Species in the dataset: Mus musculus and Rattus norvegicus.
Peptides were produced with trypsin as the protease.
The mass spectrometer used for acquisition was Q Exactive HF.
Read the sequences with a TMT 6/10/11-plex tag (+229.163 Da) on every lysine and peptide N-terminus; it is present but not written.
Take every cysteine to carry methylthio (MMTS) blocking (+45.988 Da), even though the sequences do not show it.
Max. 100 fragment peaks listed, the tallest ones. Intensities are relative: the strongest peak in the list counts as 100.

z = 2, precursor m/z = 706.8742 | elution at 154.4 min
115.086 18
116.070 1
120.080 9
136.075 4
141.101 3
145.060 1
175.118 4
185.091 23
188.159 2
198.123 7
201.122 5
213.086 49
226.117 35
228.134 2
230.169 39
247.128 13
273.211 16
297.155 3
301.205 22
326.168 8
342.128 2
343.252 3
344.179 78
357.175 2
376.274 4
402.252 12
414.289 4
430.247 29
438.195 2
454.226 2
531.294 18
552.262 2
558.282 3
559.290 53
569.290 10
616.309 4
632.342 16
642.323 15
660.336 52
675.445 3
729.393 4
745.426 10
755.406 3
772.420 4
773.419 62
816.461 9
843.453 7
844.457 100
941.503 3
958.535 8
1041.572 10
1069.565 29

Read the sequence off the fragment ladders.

The precursor, m/z 706.8742 with charge state 2+, has neutral mass 1411.734 Da.

Reading from the C-terminal end, the y series starts at water plus a proton (19.018):
y2 247.128: +228.110 = possibly D + L/I, or E + V, or M + P (order not shown)
y3 344.179: +97.051 = P
y5 569.290: +225.111 = possibly P + Q (order not shown)
Gap between the last y ion and the whole peptide (MH+): 843.45 = a gap, left open

b ions, from the N-terminus, starting at a proton (1.007):
b1 301.205: +300.198 = A with the terminal +229.16
b2 430.247: +129.042 = E
b3 559.290: +129.043 = E
b4 660.336: +101.046 = T
b5 773.419: +113.083 = L/I
b6 844.457: +71.038 = A
b7 941.503: +97.046 = P
b8 1069.565: +128.062 = Q
From the last b ion to the whole peptide (MH+ - H2O): 325.17 = a gap, left open

So far the sequence reads AEETLAPQP<228.110>, with masses in place of the unread parts. Read L as L or I.

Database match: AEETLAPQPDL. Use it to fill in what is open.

228.110 Da is DL, whose residues add up to 228.111.
Its calculated mass is 1411.740 Da, and the precursor gives 1411.734.

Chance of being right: 99%
Annotated peaks: y2 = 247.128; y3 = 344.179; y5 = 569.290; b1 = 301.205; b2 = 430.247; b3 = 559.290; b4 = 660.336; b5 = 773.419; b6 = 844.457; b7 = 941.503; b8 = 1069.565; y3-H2O = 326.168; y4-H2O = 454.226; y5-NH3 = 552.262; b4-H2O = 642.323; b5-H2O = 755.406; a1 = 273.211; a2 = 402.252; a3 = 531.294; a4 = 632.342; a5 = 745.426; a6 = 816.461; a8 = 1041.572; int PD-CO = 185.091; int PQ-CO = 198.123; int PD = 213.086; int PQ = 226.117; int APQ = 297.155; int PQPD = 438.195; intact tag = 230.169